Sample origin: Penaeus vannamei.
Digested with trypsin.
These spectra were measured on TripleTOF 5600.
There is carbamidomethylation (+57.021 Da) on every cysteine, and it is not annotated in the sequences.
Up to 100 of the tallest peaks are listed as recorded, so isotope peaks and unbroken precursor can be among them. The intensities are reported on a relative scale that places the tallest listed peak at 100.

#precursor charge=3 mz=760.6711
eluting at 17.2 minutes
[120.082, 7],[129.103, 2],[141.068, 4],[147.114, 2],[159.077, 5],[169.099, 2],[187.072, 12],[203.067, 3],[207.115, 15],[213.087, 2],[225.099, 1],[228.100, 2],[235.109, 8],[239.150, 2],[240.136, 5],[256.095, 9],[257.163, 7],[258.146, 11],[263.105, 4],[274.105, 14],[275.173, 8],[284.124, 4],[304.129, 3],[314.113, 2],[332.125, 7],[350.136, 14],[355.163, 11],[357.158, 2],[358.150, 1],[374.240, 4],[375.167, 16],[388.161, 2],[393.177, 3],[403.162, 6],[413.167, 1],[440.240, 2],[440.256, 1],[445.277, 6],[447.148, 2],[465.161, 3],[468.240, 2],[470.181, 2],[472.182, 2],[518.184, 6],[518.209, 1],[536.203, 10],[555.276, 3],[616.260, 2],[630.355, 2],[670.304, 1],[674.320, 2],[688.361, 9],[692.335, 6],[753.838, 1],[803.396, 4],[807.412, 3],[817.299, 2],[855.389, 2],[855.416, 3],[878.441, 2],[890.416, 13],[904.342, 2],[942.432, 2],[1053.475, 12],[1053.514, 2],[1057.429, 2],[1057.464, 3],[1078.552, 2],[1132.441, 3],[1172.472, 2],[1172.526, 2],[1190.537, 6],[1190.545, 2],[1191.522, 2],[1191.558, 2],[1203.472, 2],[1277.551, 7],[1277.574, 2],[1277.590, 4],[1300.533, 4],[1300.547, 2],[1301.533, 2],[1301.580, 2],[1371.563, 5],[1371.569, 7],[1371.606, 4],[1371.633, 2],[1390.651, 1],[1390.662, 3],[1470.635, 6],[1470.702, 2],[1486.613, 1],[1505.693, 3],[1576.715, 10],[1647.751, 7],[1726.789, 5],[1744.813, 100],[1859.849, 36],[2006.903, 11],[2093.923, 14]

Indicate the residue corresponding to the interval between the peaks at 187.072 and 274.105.
Observed 87.033, residue mass 87.032, matched to serine (S).

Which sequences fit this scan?
ADSFDPAADLSHYSDGGEAVQK (99%)

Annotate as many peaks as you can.
147.11 y(1) +K, 275.17 y(2) +Q, 374.24 y(3) +V, 445.28 y(4) +A, 688.36 y(7) +GGE, 803.40 y(8) +D, 890.42 y(9) +S, 1053.48 y(10) +Y, 1190.55 y(11) +H, 1277.57 y(12) +S, 1390.66 y(13) +L, 1505.69 y(14) +D, 1576.72 y(15) +A, 1647.75 y(16) +A, 1744.81 y(17) +P, 1859.85 y(18) +D, 2006.90 y(19) +F, 2093.92 y(20) +S, 187.07 b(2) +AD, 274.11 b(3) +S, 536.20 b(5) +FD, 129.10 y(1)-H2O, 257.16 y(2)-H2O, 258.15 y(2)-NH3, 1172.53 y(11)-H2O, 1726.79 y(17)-H2O, 256.10 b(3)-H2O, 403.16 b(4)-H2O, 518.18 b(5)-H2O, 159.08 a(2), 169.10 PA internal, 203.07 DS internal, 207.12 SF-CO internal, 213.09 DP internal, 225.10 SH internal, 235.11 SF internal, 240.14 PAA internal, 263.11 FD internal, 284.12 DPA internal, 332.13 DSF-H2O internal, 350.14 DSF internal, 355.16 DPAA internal, 388.16 SHY internal, 465.16 DSFD internal, 555.28 PAADLS internal, 120.08 F immonium, 1191.56 y(11) isotope

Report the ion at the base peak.
m/z 1744.813 represents y(17), namely the last 17 residues (PAADLSHYSDGGEAVQK), charge 1+.

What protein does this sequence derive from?
Hemocyanin subunit L1 (A0A059TEW9), residues 57 to 78; the same sequence is also encoded elsewhere (other genes: 2).